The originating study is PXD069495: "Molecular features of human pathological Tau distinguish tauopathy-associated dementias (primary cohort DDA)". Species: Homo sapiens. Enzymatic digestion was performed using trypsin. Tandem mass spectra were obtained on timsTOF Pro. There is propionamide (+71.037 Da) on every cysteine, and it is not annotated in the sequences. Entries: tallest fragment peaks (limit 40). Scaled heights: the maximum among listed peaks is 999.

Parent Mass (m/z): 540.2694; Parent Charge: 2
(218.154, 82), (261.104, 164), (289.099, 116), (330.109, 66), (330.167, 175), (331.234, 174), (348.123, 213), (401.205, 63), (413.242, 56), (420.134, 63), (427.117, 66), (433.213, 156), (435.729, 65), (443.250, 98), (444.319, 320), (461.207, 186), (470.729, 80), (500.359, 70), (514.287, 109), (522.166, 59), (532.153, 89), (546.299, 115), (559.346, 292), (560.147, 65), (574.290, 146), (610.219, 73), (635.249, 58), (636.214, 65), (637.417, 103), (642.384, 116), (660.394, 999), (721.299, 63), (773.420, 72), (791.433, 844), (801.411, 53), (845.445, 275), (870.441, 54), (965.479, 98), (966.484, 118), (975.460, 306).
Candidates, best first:
1) NCMTDLLAK, 99%
Modifications: only the fixed ones; Calculated monoisotopic mass: 1078.5151 Da; Matched intensity: 67%; Measured neutral mass: 1078.524 Da
Assigned peaks: 218.15 = y2, 331.23 = y3, 444.32 = y4, 559.35 = y5, 660.39 = y6, 791.43 = y7, 965.48 = y8, 289.10 = b2, 420.13 = b3, 636.21 = b5, 642.38 = y6-H2O, 773.42 = y7-H2O, 261.10 = a2, 330.17 = TDL internal, 348.12 = MTD internal, 413.24 = DLLA internal, 443.25 = TDLL internal, 461.21 = MTDL internal, 522.17 = CMTD internal, 966.48 = y8 13C